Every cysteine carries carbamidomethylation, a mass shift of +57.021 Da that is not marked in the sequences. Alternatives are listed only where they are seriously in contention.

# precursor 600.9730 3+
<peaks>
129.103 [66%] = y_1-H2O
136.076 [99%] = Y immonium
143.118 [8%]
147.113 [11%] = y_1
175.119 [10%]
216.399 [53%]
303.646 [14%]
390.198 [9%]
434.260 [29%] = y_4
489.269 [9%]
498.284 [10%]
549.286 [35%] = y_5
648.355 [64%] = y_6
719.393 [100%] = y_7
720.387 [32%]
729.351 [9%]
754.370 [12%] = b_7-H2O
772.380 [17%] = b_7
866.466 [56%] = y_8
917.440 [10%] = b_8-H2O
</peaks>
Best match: VKNEEATYFAVDSTVK
Conf.: 90%
Also possible: -
Calculated monoisotopic mass: 1799.8941 Da
Precursor error: +1.7 ppm
Bonds covered: 7 of 15
Order taken from the database: V1-T7, S13-V15

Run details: The specimen is from Streptococcus mutans serotype C. The proteins had been digested by trypsin. Spectra were acquired on Q Exactive HF.